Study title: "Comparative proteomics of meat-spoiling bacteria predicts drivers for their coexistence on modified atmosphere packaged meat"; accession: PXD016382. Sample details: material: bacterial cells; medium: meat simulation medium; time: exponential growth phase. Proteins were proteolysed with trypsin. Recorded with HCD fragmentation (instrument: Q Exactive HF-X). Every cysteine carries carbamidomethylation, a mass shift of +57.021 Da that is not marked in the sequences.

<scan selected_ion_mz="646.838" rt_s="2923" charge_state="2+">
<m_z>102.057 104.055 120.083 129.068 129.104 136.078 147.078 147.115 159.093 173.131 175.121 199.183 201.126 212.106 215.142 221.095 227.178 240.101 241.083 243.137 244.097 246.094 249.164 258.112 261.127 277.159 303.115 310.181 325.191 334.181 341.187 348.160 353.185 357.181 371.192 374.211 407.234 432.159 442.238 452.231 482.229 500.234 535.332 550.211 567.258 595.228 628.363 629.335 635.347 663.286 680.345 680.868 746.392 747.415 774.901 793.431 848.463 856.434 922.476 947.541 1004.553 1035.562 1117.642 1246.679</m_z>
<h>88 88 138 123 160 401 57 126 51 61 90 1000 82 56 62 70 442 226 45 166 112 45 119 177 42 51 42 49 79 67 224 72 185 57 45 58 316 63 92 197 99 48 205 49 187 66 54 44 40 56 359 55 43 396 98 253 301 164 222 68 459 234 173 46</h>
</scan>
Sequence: EQLEILDYNR, 99%
Chemical formula: C56H89N15O20 | Theoretical neutral mass: 1291.6408 Da | Share of listed intensity explained: 30% | Bond coverage: 7 of 9 | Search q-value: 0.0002 | Protein: DUF1015 family protein (RAK27_00850, A0AAW9JYB5) | Residues: 250-259 | Observed mass: 1291.661 Da | Stretches of unproven order: E1-Q2, Y8-N9
Fragment ions: 102.057 -> a1+, 136.078 -> immonium Y, 175.121 -> y1+, 240.101 -> b2-H2O+, 241.083 -> b2-NH3+, 258.112 -> b2+, 353.185 -> b3-H2O+, 452.231 -> y3+, 482.229 -> b4-H2O+, 567.258 -> y4+, 680.345 -> y5+, 793.431 -> y6+, 922.476 -> y7+, 1035.562 -> y8+
Probable second peptide in the scan: ILYGMNELGVTPDKPYK, 3+, precursor 646.68. Ions: 147.115 -> y1+, 227.178 -> b2+, 310.181 -> y2+, 407.234 -> y3+, 535.332 -> y4+, 747.415 -> y6+, 848.463 -> y7+, 1004.553 -> y9+, 1117.642 -> y10+, 1246.679 -> y11+